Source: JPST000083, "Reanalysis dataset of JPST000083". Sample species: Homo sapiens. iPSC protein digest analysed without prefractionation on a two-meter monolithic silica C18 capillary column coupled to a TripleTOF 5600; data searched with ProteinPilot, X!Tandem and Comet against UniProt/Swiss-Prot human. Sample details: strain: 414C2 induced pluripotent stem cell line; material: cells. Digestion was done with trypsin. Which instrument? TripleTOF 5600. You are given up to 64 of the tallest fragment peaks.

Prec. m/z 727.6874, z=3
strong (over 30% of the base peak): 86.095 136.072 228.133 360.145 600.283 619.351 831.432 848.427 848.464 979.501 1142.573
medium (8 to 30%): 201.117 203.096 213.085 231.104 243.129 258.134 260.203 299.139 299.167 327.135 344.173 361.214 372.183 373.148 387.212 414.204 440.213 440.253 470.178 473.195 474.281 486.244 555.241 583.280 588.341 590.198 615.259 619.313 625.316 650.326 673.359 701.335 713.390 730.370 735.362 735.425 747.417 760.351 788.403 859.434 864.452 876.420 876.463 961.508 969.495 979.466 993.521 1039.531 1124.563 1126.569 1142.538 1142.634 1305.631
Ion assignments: immonium L/I 86.10, immonium Y 136.07, b2 228.13, b3 299.17, b5 600.28, y6-NH3 730.37, y7 848.43, b7 876.42, y8 979.47, y9 1142.54
Leading candidate: INAWDLYYYMTQTEELK
ID confidence: 90%
Modifications: none
Precursor error: +12.3 ppm
Bonds covered: 7 of 16
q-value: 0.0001
Species: Homo sapiens
Precursor neutral mass: 2180.040 Da
Order not shown by the fragments: I1-N2, W4-D5, L6-Y7, T11-K17